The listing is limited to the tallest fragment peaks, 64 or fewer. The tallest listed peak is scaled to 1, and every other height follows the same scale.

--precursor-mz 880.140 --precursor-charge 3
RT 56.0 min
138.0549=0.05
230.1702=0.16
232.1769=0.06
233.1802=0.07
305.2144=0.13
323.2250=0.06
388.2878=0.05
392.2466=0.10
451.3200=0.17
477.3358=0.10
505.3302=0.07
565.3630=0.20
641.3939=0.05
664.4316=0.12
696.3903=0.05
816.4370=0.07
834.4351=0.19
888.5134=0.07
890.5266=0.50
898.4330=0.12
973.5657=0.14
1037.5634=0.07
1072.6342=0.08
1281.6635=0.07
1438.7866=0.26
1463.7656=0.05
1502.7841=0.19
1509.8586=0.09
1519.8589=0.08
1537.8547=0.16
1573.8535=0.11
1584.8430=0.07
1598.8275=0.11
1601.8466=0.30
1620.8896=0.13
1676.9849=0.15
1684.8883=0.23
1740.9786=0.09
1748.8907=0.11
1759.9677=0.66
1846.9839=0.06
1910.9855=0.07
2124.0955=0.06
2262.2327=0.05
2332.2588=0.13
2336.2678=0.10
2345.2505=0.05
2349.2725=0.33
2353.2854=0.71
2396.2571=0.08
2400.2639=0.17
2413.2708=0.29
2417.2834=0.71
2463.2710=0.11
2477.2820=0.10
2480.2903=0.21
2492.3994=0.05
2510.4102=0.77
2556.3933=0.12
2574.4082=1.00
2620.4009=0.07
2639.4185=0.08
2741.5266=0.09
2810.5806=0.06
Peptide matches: {"[+304.2071]-SIM[+15.9949]MDGK[+304.2071]DVM[+15.9949]PEVNK[+304.2071]": "low, 55%", "[+304.2071]-SIMM[+15.9949]DGK[+304.2071]DVM[+15.9949]PEVNK[+304.2071]": "low, 45%"}
Organism: Rattus norvegicus
Precursor neutral mass: 2637.398 Da
Annotation for the leading candidate: 305.2144 [intact tag] | 392.2466 [b1] | 451.3200 [y1] | 477.3358 [a2] | 505.3302 [b2] | 565.3630 [y2] | 664.4316 [y3] | 834.4351 [b5-CH4SO] | 890.5266 [y5] | 898.4330 [b5] | 973.5657 [y6-CH4SO] | 1037.5634 [y6] | 1072.6342 [y7-CH4SO] | 1438.7866 [b8-CH4SO] | 1502.7841 [b8] | 1537.8547 [b9-CH4SO] | 1573.8535 [a9] | 1601.8466 [b9] | 1676.9849 [y10-CH4SO] | 1684.8883 [b10-CH4SO] | 1740.9786 [y10] | 1748.8907 [b10] | 1910.9855 [b12-CH4SO] | 2124.0955 [b14-CH4SO]

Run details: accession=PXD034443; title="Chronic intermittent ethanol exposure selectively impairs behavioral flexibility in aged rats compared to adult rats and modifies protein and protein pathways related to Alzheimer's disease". The sample is from Rattus norvegicus. Sample conditions: material: hippocampus; time: aged (70 weeks old at start); tmt mix: ethanol gavage and water gavage rats; fraction: 3. Enzyme: trypsin. Data were collected on Q Exactive HF.